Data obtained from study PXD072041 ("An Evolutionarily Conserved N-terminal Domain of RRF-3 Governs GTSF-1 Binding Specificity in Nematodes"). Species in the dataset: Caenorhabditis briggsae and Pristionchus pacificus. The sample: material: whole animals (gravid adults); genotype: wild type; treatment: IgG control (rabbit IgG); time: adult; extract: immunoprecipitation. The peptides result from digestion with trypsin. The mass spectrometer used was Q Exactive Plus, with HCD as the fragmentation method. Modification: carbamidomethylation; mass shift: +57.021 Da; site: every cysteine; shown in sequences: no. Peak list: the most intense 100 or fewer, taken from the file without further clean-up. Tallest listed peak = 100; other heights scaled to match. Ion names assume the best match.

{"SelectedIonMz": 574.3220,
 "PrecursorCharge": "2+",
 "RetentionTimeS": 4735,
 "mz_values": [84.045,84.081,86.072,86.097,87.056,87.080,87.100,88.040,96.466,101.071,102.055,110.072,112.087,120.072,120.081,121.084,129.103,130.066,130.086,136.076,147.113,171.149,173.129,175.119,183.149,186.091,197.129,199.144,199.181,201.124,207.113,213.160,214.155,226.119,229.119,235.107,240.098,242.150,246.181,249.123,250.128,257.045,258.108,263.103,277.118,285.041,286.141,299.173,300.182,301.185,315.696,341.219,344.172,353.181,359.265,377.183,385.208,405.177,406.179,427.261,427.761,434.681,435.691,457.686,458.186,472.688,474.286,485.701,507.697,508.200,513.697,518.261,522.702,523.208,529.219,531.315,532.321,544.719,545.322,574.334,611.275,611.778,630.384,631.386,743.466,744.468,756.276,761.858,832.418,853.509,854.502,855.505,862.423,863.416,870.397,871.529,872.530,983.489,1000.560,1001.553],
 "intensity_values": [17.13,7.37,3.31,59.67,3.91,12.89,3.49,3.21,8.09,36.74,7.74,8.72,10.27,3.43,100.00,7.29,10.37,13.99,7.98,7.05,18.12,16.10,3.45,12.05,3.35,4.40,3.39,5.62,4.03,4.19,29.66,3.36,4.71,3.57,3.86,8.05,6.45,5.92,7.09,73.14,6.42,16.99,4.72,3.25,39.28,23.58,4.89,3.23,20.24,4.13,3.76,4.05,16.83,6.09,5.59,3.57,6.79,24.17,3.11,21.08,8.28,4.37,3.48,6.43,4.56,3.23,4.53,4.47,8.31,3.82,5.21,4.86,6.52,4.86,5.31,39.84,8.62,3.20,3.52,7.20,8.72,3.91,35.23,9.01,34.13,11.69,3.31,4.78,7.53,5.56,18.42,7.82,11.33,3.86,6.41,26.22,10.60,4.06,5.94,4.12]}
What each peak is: 147.113 y1 +K; 246.181 y2 +V; 359.265 y3 +L; 531.315 y5 +GD; 630.384 y6 +V; 315.696 y6 2+; 743.466 y7 +L; 871.529 y8 +Q; 1000.560 y9 +E; 277.118 b2 +FE; 405.177 b3 +Q; 518.261 b4 +L; 129.103 y1-H2O; 130.086 y1-NH3; 853.509 y8-H2O; 854.502 y8-NH3; 427.261 y8-H2O 2+; 249.123 a2; 377.183 a3; 201.124 int DL-CO; 213.160 int LV; 214.155 int QL-CO; 229.119 int DL; 240.098 int EQ-H2O; 242.150 int QL; 258.108 int EQ; 286.141 int GDL; 341.219 int QLV; 385.208 int LVGD; 84.045 imm. E-H2O; 84.081 imm. K-NH3; 86.097 imm. L/I; 88.040 imm. D; 101.071 imm. Q; 102.055 imm. E; 120.081 imm. F; 87.100 imm. L/I iso1; 121.084 imm. F iso1; 250.128 a2 iso1; 406.179 b3 iso1; 427.761 y8-H2O 2+ iso1; 532.321 y5 iso1; 631.386 y6 iso1; 744.468 y7 iso1; 855.505 y8-NH3 iso1; 872.530 y8 iso1
Match: FEQLVGDLVK
Confidence: 99%
Modifications: none
Elemental formula: C53H86N12O16
Calculated monoisotopic mass: 1146.6285 Da
Precursor mass error: +0.8 ppm
Matched intensity: 65%
Protein's organism: Pristionchus pacificus
Measured neutral mass: 1146.629 Da